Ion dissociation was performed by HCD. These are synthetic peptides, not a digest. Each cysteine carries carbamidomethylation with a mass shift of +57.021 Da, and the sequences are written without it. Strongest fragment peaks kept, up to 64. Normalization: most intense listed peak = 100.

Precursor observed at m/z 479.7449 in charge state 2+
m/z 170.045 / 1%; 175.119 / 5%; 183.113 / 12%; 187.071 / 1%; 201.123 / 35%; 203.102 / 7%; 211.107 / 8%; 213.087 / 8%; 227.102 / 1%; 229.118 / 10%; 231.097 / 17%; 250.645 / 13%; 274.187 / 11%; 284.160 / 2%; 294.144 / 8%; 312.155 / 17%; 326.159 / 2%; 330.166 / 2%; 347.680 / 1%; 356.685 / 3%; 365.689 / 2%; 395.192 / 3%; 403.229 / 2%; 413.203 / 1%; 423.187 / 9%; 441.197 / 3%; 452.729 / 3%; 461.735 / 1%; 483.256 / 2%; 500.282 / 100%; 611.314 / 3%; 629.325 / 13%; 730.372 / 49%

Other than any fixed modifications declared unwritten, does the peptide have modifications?
No, none to report.

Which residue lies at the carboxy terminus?
Arginine (R).

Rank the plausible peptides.
EVTEPEVR
Chance of being right: 0.99
Other contenders: none

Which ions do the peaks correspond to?
175.119 [y1]; 201.123 [a2]; 203.102 [int. TE-CO]; 211.107 [b2-H2O]; 213.087 [int. TE-H2O]; 227.102 [int. EP]; 229.118 [b2]; 231.097 [int. TE]; 250.645 [y4 2+]; 274.187 [y2]; 312.155 [b3-H2O]; 330.166 [b3]; 356.685 [y6-H2O 2+]; 365.689 [y6 2+]; 403.229 [y3]; 441.197 [b4-H2O]; 483.256 [y4-NH3]; 500.282 [y4]; 611.314 [y5-H2O]; 629.325 [y5]; 730.372 [y6]

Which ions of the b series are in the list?
b2 and b3.